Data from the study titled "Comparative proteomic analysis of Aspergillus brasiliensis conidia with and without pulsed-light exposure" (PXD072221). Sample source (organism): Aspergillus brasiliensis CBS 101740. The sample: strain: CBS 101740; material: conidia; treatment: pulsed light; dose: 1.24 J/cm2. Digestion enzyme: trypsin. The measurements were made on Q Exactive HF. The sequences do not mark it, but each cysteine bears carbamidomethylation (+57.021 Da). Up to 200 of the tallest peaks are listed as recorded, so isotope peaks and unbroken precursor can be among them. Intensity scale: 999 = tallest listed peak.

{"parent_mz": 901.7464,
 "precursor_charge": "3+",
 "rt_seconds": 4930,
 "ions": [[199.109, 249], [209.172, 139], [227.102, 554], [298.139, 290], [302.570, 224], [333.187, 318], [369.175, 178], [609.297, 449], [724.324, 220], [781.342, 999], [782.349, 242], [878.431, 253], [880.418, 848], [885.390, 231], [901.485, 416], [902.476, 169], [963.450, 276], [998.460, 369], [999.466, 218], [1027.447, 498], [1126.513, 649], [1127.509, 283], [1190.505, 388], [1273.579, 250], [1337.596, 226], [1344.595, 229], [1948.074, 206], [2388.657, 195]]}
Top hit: AIINGEGDDLPEAAFYM[Oxidation]VGDFESAR
P(correct): 90%
Lower-ranked matches: n/a
Mods: oxidation on M17
Mass error: +0.1 ppm
Explained intensity: 81%
Bond coverage: 10 of 24
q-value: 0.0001
Protein match: ATP synthase subunit beta (ASPBRDRAFT_228390, A0A1L9UZR1)
Protein's organism: Aspergillus brasiliensis
Order taken from the database: A1-D9, P11-A14, F21-E22, S23-R25
Peak identities:
199.109: internal PE-CO
227.102: internal PE
298.139: internal PEA
333.187: y3
369.175: internal PEAA
609.297: y5
724.324: y6
781.342: y7
782.349: y7 isotope
880.418: y8
885.390: b9
963.450: y9-CH4SO
998.460: b10
999.466: b10 isotope
1027.447: y9
1126.513: y10-CH4SO
1127.509: y10-CH4SO isotope
1190.505: y10
1273.579: y11-CH4SO
1337.596: y11